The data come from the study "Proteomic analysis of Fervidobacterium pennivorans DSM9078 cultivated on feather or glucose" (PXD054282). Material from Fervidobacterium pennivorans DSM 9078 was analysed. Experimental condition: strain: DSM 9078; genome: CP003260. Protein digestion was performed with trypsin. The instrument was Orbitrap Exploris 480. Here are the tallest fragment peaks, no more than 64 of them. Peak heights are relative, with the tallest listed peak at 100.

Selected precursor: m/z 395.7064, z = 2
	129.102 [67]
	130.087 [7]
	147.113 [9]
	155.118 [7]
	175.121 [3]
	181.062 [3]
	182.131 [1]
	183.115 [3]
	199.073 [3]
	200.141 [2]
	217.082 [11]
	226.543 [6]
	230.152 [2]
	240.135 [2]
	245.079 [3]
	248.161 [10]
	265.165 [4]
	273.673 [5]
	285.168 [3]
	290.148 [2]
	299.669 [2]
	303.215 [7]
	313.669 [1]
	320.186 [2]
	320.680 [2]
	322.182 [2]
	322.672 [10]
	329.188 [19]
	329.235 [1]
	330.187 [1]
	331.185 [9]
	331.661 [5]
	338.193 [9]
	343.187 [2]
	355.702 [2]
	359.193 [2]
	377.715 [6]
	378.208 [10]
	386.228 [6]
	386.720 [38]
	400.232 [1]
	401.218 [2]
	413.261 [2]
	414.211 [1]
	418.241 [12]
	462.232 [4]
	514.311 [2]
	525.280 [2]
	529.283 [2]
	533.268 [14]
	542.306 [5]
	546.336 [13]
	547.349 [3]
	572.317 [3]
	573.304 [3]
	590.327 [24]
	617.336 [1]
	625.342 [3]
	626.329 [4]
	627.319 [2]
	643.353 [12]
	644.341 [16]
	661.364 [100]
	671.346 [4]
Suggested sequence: EDAATKR - 0.65
Interpreted peaks: 175.121 y1 +R, 303.215 y2 +K, 546.336 y5 +AAT, 273.673 y5 2+, 661.364 y6 +D, 331.185 y6 2+, 245.079 b2 +ED, 643.353 y6-H2O, 644.341 y6-NH3, 322.182 y6-H2O 2+, 322.672 y6-NH3 2+, 217.082 a2